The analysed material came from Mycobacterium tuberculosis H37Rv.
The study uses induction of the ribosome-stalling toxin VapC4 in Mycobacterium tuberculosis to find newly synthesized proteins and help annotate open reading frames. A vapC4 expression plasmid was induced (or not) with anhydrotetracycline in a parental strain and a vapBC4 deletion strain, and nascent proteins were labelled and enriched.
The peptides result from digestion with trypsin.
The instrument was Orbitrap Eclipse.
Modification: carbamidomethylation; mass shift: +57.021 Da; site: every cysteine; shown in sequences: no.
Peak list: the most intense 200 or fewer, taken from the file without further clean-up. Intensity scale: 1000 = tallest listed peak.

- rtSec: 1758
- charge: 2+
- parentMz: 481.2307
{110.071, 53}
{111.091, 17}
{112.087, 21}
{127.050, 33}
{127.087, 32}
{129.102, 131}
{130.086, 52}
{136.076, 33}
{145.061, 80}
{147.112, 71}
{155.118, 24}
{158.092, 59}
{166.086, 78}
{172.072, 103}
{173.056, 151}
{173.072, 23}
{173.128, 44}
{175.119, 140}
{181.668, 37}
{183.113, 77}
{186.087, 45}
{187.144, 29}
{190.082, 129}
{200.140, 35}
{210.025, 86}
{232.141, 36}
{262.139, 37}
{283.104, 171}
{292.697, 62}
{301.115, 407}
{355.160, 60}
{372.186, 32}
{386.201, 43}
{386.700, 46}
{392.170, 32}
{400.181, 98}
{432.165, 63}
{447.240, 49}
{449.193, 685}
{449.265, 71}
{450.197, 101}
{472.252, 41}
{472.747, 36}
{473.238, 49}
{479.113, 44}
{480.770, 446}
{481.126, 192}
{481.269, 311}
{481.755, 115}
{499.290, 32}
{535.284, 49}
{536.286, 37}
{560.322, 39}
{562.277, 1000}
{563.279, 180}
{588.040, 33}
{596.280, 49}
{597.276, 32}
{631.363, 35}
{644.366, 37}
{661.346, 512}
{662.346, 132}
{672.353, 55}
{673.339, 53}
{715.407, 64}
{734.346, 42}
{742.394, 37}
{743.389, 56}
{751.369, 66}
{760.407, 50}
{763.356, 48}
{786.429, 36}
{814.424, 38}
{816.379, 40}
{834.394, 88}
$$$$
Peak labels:
- 175.119: y1 +R
- 232.141: y2 +G
- 392.170: y3 +C
- 449.193: y4 +G
- 562.277: y5 +I
- 661.346: y6 +V
- 173.056: b2 +DG
- 301.115: b3 +Q
- 400.181: b4 +V
- 158.092: y1-17
- 432.165: y4-17
- 283.104: b3-18
- 145.061: a2
- 372.186: a4
- 186.087: int GQ
- 112.087: Imm-R-17
- 450.197: y4 isotope
- 563.279: y5 isotope
- 662.346: y6 isotope
Best hit: DGQVIGCGR [confident, 99%]
Elemental formula: C37H64N14O14S
Calculated monoisotopic mass: 960.4447 Da
Explained intensity: 52%
Bond coverage: 7 of 8
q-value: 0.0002
Precursor neutral mass: 960.447 Da